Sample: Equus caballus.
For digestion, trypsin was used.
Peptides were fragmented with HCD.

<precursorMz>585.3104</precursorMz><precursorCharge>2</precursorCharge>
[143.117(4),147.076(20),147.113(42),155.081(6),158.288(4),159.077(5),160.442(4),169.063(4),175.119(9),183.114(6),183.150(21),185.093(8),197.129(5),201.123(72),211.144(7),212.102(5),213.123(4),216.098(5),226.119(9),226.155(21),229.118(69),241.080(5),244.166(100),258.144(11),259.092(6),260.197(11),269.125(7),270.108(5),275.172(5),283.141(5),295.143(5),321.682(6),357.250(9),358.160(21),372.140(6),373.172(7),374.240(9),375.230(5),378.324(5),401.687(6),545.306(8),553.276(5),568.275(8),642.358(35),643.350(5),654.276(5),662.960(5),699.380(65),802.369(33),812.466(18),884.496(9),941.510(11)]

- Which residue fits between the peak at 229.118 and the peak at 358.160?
  The gap is 129.042, which matches glutamate (E), residue mass 129.043.

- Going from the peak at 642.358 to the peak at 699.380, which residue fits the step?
  Observed difference: 57.022. Matching residue: glycine (G). Residue mass: 57.021.

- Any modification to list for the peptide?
  No, nothing to report.

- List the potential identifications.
  1. VEELGPGNVQK (0.99)

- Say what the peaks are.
  147.113 (y1); 275.172 (y2); 374.240 (y3); 545.306 (y5); 642.358 (y6); 321.682 (y6^2); 699.380 (y7); 812.466 (y8); 941.510 (y9); 229.118 (b2); 358.160 (b3); 258.144 (y2-NH3); 201.123 (a2); 155.081 (int(GP)); 212.102 (int(GPG)); 259.092 (int(EE)); 269.125 (int(PGN))

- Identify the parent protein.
  Mitochondrial carrier homolog 2 (MTCH2, A0A9L0SNN1), residues 101 to 111 (other genes whose proteins hold it: 1).